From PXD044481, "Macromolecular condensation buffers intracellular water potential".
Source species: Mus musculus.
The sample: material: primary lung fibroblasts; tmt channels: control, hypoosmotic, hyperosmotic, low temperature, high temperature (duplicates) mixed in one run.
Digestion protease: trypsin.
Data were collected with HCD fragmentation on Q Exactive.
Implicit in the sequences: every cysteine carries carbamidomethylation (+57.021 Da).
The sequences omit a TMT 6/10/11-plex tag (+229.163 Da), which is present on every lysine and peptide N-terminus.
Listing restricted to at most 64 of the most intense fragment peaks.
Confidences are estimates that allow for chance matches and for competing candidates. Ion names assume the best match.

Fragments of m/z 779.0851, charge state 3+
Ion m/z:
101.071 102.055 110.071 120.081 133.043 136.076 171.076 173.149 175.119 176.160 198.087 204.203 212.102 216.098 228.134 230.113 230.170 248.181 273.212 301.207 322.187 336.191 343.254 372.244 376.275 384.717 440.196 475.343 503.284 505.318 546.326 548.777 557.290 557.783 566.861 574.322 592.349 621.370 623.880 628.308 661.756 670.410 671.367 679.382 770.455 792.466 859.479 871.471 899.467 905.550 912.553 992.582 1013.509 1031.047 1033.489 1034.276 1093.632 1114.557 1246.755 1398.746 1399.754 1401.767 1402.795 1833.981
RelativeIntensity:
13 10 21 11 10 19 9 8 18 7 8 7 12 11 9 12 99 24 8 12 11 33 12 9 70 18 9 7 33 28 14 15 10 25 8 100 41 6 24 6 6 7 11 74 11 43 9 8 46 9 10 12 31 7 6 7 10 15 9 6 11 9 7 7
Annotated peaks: 376.28 [y1], 505.32 [y2], 592.35 [y3], 679.38 [y4], 792.47 [y5], 905.55 [y6], 992.58 [y7], 1093.63 [y8], 343.25 [b1], 503.28 [b2], 574.32 [b3], 899.47 [b6], 1013.51 [b7], 1114.56 [b8], 546.33 [a3], 871.47 [a6], 198.09 [NT-18 internal], 212.10 [TQ-18 internal], 216.10 [NT internal], 230.11 [TQ internal], 440.20 [PPMN internal], 101.07 [immonium Q], 102.06 [immonium E], 133.04 [immonium C(cam)], 230.17 [whole tag]
Interpretation: LCAPPMNTQTSLLSSEK - 99%
Modified residues: only the fixed ones; Elemental formula: C94[13C]8H173N23[15N]2O32S2; Calculated monoisotopic mass: 2334.2329 Da; Precursor error: +0.2 ppm; Cleavages seen: 14 of 16; From protein: Ubiquitin carboxyl-terminal hydrolase 19 (Usp19, Q3UJD6); Species: Mus musculus; Stretches of unproven order: P4-M6